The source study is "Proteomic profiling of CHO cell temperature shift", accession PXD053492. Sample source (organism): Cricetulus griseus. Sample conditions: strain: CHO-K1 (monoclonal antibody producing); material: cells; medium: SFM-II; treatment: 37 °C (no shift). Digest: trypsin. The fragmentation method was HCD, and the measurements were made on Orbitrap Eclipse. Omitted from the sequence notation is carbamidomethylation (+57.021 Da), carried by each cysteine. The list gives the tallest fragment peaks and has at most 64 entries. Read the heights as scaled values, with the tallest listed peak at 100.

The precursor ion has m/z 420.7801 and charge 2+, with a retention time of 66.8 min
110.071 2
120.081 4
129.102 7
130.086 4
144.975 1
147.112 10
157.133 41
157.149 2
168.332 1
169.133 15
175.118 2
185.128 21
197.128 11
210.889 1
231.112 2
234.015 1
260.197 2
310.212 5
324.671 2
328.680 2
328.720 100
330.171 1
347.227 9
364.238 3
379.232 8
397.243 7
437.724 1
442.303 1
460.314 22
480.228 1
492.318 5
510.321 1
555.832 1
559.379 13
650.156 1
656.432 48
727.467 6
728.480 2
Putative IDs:
1. LAPVLSIK [99%]
Modifications: none | Bond coverage: 7 of 7 | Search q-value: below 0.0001
Marked peaks: y6^2+ at 328.720, y6 at 656.432, a2 at 157.133, y4 at 460.314, b2 at 185.128, PV-CO internal at 169.133, y5 at 559.379, PV internal at 197.128, y1 at 147.112, y3 at 347.227, PVLS internal at 397.243, y1-H2O at 129.102, y7 at 727.467, PVL internal at 310.212, y1-NH3 at 130.086, y7^2+ at 364.238, y2 at 260.197, y4-H2O at 442.303